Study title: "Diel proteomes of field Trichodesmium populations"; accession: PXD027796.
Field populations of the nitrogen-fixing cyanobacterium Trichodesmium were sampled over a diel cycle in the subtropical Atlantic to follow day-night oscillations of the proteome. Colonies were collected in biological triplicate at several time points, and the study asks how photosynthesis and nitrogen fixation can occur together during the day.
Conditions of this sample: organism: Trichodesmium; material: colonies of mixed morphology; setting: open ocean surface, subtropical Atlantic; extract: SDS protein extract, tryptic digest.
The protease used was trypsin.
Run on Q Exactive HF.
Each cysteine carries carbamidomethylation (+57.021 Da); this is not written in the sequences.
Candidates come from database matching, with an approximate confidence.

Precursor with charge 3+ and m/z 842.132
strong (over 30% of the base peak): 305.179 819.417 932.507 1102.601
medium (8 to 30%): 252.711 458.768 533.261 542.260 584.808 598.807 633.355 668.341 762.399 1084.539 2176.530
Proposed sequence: LGHNFVGTEQILLGLIGEGTGIASK
How sure: probable, 90%
Runners-up: none
PTMs: none
Bond coverage: 9 of 24
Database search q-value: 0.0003
Neutral mass: 2523.374 Da
Order not fixed by the main ion series: L1-V6, G7-Q10, G14-L15, G19-I22, A23-K25
Annotated peaks:
305.179,y3
533.261,b10-H2O^2
542.260,b10^2
598.807,b11^2
633.355,y7
668.341,b6
762.399,y8
819.417,y9
932.507,y10
1102.601,y12